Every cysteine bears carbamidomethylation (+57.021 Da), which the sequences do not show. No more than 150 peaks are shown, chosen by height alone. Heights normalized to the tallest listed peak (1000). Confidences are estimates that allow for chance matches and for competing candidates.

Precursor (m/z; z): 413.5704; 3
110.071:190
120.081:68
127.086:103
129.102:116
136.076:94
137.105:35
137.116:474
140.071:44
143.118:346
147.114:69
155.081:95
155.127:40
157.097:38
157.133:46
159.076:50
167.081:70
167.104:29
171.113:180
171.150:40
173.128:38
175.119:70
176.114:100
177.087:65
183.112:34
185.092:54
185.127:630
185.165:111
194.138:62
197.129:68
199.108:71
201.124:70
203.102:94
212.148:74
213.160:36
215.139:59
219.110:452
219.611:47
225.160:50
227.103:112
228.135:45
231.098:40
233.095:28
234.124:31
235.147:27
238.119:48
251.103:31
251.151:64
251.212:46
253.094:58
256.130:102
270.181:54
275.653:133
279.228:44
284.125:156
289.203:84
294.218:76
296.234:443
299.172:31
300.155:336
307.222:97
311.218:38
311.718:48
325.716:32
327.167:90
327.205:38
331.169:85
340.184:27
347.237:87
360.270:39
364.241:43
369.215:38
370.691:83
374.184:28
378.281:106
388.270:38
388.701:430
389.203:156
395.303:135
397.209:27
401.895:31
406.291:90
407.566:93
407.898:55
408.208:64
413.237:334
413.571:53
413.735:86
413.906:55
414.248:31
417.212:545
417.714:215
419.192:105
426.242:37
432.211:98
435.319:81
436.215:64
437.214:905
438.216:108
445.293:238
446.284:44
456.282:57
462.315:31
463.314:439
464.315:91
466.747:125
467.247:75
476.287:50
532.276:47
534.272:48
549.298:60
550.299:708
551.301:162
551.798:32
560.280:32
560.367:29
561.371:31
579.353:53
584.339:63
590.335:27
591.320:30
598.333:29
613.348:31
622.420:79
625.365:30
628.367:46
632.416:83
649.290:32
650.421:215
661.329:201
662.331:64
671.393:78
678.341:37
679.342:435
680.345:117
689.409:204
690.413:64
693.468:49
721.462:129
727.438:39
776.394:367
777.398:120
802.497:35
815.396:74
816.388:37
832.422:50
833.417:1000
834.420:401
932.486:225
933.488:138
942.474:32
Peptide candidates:
- K[Label:13C(6)15N(2)]GLVGPELHDR[Label:13C(6)15N(4)] [0.99]
Mods: a heavy SILAC label on K1 and a heavy SILAC label on R11; Chemical formula: C41[13C]12H89N11[15N]6O16; Calculated monoisotopic mass: 1237.6898 Da; Mass error: -0.3 ppm; Share of listed intensity explained: 65%; Backbone bonds with an ion: 9 of 10; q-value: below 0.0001; Source protein: Plectin (PLEC, Q15149); Observed mass: 1237.689 Da
Peak identities:
110.071 → Imm-H
127.086 → internal-GP-CO
129.102 → internal-VG-CO
143.118 → internal-GL-CO
155.081 → internal-GP
157.097 → internal-VG
171.113 → internal-GL
185.127 → y1
185.165 → internal-LV-CO
194.138 → b2
199.108 → internal-PE-CO
213.160 → internal-LV
219.110 → y3++
219.611 → y3++ 13C
227.103 → internal-PE
251.151 → internal-LH
253.094 → internal-HD
270.181 → internal-GLV
275.653 → y4++
279.228 → a3
284.125 → internal-GPE
300.155 → y2
307.222 → b3
327.205 → internal-GLVG
331.169 → y5-H2O++
388.701 → y6++
389.203 → y6++ 13C
397.209 → internal-GPEL
406.291 → b4
407.566 → p-H2O+++
407.898 → p-H2O+++ 13C
408.208 → y7-H2O++
413.571 → p+++
413.906 → p+++ 13C
417.212 → y7++
417.714 → y7++ 13C
435.319 → a5
437.214 → y3
438.216 → y3 13C
446.284 → b5-NH3
463.314 → b5
464.315 → b5 13C
466.747 → y8++
467.247 → y8++ 13C
550.299 → y4
551.301 → y4 13C
560.367 → b6
661.329 → y5-H2O
662.331 → y5-H2O 13C
671.393 → b7-H2O
679.342 → y5
680.345 → y5 13C
689.409 → b7
690.413 → b7 13C
776.394 → y6
777.398 → y6 13C
802.497 → b8
816.388 → y7-NH3
833.417 → y7
834.420 → y7 13C
932.486 → y8
933.488 → y8 13C

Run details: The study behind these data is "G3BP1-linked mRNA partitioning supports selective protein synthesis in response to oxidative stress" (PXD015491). The sample material stems from Homo sapiens. Conditions of this sample: strain: PC-3; material: cells; extract: streptavidin pull-down of APEX-biotinylated proteins; silac mix: light empty-vector APEX control and heavy APEX-G3BP1. The proteins had been digested by trypsin. Fragmentation by HCD; spectra measured on Orbitrap Fusion Lumos.